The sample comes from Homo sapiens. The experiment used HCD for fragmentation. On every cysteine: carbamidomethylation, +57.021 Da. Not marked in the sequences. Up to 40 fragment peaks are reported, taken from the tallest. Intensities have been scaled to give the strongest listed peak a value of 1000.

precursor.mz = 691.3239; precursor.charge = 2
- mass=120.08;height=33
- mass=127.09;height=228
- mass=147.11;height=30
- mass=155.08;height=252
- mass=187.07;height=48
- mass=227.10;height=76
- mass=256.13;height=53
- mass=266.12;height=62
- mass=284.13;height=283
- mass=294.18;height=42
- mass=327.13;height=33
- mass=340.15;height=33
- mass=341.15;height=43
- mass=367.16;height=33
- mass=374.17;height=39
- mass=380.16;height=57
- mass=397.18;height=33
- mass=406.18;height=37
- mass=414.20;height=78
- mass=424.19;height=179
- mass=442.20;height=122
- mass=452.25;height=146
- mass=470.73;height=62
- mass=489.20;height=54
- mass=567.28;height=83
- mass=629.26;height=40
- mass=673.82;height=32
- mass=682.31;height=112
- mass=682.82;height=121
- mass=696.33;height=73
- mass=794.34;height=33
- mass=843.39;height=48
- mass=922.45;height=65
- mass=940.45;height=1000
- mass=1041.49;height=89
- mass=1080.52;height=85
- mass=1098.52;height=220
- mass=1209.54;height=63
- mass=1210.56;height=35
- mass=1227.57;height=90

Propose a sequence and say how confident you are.
GPEGTPFEDGTFK
Match confidence: 0.99

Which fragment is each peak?
940.45 y8; 284.13 b3; 155.08 b2; 127.09 a2; 1098.52 y10; 424.19 b5-H2O; 452.25 y4; 442.20 b5; 682.82 parent-H2O(2+)+i; 682.31 parent-H2O(2+); 1227.57 y11; 1041.49 y9; 567.28 y5; 414.20 a5; 227.10 internal PE; 696.33 y6; 922.45 y8-H2O; 266.12 b3-H2O; 470.73 y8(2+); 489.20 internal PFED; 256.13 a3; 843.39 y7; 187.07 internal EG; 341.15 b4; 294.18 y2; 374.17 internal PFE; 340.15 y6-NH3(2+); 120.08 immonium F; 147.11 y1

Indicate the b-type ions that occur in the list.
b2, b3, b4 and b5.

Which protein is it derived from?
Ubiquitin-conjugating enzyme E2 A (UBE2A, P49459), residues 42 to 54 (not unique: other genes encoding it, 1).

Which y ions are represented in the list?
y1, y2, y4, y5, y6, y7, y8, y9, y10 and y11.

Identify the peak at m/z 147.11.
Peak at m/z 147.11, assigned y1: the last residue (K), charge 1+.